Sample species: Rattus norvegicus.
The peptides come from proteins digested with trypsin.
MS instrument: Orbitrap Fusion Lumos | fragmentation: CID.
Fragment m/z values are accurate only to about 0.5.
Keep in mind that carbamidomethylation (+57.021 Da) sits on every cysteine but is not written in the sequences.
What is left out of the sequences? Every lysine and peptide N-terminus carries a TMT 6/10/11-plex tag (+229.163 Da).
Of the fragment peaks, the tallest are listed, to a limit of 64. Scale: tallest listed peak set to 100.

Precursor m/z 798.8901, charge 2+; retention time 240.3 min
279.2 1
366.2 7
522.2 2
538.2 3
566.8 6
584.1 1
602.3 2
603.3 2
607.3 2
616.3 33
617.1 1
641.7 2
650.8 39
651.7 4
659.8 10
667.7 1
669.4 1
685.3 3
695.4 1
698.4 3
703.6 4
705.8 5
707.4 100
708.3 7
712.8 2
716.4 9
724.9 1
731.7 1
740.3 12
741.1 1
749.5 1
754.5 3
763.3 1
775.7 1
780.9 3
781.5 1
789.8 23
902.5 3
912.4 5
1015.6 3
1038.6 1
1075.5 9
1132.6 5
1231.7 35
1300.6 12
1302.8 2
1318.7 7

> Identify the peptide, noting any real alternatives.
FYEDQYGVSLF
Reliability: 99%
Alternatives: none close

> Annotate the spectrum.
ion	m/z
b8	1231.7
precursor-H2O²⁺	789.8
b9-H2O	1300.6
b6	1075.5
y3	366.2
b9	1318.7
b7	1132.6
b5	912.4
y6	685.3
y2	279.2
b3	669.4

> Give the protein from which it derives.
Protein Niban 2 (Niban2, B4F7E8), residues 31 to 41.

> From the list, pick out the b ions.
b3, b5, b6, b7, b8 and b9.